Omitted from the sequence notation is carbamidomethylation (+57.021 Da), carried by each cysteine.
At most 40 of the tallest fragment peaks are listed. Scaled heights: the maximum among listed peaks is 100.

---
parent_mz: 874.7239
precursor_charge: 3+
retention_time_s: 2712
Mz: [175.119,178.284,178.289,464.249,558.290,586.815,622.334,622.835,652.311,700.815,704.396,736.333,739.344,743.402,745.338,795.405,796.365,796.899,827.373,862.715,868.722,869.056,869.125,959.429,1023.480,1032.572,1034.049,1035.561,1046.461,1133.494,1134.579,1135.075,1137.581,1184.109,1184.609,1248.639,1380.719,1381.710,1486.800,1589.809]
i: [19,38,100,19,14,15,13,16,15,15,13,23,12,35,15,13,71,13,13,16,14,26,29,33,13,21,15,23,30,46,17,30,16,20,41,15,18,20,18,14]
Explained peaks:
- 175.12: y1
- 464.25: y4
- 652.31: y6
- 739.34: y7
- 796.37: y8
- 959.43: y9
- 1046.46: y10
- 1133.49: y11
- 1023.48: b9
- 745.34: b13^2
- 700.82: b12-H2O^2
- 736.33: b13-H2O^2
- 868.72: prec-H2O^3
- 869.06: prec-NH3^3
Match: EVQVSHEVDFM[Oxidation]TASSYGSGMSTTR, probability 0.90
Monoisotopic mass: 2621.1374 Da
Bonds covered: 9 of 23
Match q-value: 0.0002
Protein match: Hypoxanthine phosphoribosyltransferase (hpt, P0A9M2)
Position in protein: 55-78
Protein's organism: Escherichia coli
Residues the ladder does not order: E1-D9, F10-A13, G19-M20, S21-T23
Apparently also in the isolation window: KQVSDGVAHIHASFNNTIVTITDR (3+, m/z 875.13): b5 558.29, y6 704.40, y9 1032.57, b10 1035.56, y12 1380.72

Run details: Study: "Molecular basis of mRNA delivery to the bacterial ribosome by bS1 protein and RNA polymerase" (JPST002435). The sample material stems from Escherichia coli. Sample conditions: fraction: peptide SEC fraction 8. Protein cleavage by trypsin. MS/MS on Orbitrap Fusion Lumos, fragmentation by HCD.